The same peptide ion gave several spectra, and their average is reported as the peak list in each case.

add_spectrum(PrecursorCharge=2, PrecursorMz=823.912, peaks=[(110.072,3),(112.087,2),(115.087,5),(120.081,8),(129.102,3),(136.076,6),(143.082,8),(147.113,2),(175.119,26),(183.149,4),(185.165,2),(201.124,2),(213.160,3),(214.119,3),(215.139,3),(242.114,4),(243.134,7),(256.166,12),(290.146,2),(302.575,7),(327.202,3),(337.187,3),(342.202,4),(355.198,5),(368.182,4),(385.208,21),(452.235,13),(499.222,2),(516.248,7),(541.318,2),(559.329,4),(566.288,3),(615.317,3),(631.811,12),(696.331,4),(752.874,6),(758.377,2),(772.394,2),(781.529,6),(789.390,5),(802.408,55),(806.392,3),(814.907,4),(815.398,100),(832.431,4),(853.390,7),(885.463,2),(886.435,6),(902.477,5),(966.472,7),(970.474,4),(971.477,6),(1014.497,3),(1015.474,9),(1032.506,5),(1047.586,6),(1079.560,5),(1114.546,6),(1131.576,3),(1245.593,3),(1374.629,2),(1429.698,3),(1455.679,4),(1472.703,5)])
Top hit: (+43.01)-VLEMVEAGSELRDR
Posterior probability: 99%
Close rivals: -
Modified residues: carbamylation on the N-terminus
Calculated mass: 1645.8094 Da
From protein: 2-amino-3-ketobutyrate coenzyme A ligase (kbl, P0AB77)
Residues: 288-301
Species: Escherichia coli
Residues the ladder does not order: G8-E10, L11-R12
Peaks accounted for: imm R-17 at 112.087; a1 at 115.087; b1 at 143.082; y1 at 175.119; LE-28 internal at 215.139; LE internal at 243.134; b2 at 256.166; y2 at 290.146; b3 at 385.208; y8(2+) at 452.235; b4 at 516.248; y4-18 at 541.318; y4 at 559.329; y10(2+) at 566.288; b5 at 615.317; y11(2+) at 631.811; y12(2+) at 696.331; y13(2+) at 752.874; y6-17 at 758.377; precursor-18(2+) at 814.907; b7 at 815.398; y7 at 832.431; y8-17 at 886.435; y9-18 at 1014.497; y9-17 at 1015.474; y9 at 1032.506; y10-17 at 1114.546; y10 at 1131.576; y11-17 at 1245.593; y12-17 at 1374.629; b13-17 at 1455.679; b13 at 1472.703

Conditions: The biological source of the sample is Escherichia coli. Note that fragmentation was by HCD.